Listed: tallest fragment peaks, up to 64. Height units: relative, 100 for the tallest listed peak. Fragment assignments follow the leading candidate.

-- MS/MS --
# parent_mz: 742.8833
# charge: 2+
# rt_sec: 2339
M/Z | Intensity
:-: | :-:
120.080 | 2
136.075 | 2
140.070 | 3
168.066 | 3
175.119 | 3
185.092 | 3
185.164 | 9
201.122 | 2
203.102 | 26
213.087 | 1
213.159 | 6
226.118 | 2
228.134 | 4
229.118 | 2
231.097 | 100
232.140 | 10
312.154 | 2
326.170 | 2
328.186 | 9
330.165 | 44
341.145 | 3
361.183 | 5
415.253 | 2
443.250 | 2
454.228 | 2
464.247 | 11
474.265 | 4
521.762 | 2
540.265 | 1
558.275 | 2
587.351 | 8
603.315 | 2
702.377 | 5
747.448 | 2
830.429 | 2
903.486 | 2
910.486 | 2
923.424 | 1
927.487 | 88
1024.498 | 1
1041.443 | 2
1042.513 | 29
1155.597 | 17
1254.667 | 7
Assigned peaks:
175.119 → y1
232.140 → y2
361.183 → y3
474.265 → y4
587.351 → y5
702.377 → y6
830.429 → y7
927.487 → y8
464.247 → y8 2+
1042.513 → y9
521.762 → y9 2+
1155.597 → y10
1254.667 → y11
231.097 → b2
330.165 → b3
443.250 → b4
558.275 → b5
1024.498 → y9-H2O
213.087 → b2-H2O
312.154 → b3-H2O
540.265 → b5-H2O
203.102 → a2
415.253 → a4
185.164 → int VI-CO
201.122 → int EV-CO
213.159 → int VI
226.118 → int PQ
229.118 → int EV
326.170 → int IDP
328.186 → int VID
341.145 → int DPQ
454.228 → int IDPQ
Peptide: TEVIDPQDLLEGR, 99%
Elemental formula: C63H105N17O24
Calculated monoisotopic mass: 1483.7518 Da
Error: +0.1 ppm
Cleavages seen: 11 of 12
From protein: Syndecan-4 (SDC4, P31431)
Location: 24-36
Taxon: Homo sapiens

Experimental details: Species: Homo sapiens. Recorded for this sample: material: urine; clinical group: healthy; extract: protein fraction (ultrafiltration retentate, digested); fraction: fraction 3-5; method: LC-MS/MS, Q Exactive. Fragmentation by HCD.